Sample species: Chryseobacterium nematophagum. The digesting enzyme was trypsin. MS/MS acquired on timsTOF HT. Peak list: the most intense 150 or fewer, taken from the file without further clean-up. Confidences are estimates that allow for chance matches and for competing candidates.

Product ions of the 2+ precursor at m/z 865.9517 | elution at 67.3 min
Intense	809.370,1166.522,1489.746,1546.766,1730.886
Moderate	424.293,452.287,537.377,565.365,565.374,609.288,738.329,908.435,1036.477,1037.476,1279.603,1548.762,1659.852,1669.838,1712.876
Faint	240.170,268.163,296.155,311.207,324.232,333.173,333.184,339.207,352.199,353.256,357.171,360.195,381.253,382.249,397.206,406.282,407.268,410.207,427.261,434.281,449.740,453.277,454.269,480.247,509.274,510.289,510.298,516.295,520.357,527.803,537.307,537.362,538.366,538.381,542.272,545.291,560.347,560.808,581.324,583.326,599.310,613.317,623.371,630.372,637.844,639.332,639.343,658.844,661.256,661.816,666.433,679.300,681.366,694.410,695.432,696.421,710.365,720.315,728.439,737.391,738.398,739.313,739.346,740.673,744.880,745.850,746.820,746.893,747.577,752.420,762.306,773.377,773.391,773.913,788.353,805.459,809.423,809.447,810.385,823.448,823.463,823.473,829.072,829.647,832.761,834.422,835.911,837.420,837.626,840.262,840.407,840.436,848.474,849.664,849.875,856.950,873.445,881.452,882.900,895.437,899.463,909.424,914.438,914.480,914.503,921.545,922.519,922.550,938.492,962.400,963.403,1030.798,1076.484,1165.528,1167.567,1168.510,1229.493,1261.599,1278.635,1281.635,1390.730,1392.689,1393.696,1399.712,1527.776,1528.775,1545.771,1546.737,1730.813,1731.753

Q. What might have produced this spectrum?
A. ALGPIIEQ[Deamidated]VAEEFEGK
Confidence: 99%

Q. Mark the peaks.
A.
1730.886  prec
1546.766  y14
1489.746  y13
1166.522  y10
809.370  y7
908.435  y8
1279.603  y11
452.287  b5
738.329  y6
609.288  y5
424.293  a5
1659.852  y15
565.374  b6
537.377  a6
922.519  b9
694.410  b7
480.247  y4
856.950  prec-H2O++
268.163  int LGP
823.463  b8
538.381  a6 13C
1528.775  b14 13C
381.253  int LGPI
1527.776  b14
1261.599  y11-H2O
339.207  b4
1393.696  y12 13C
333.173  y3
1392.689  y12
311.207  a4
720.315  y6-H2O
434.281  b5-H2O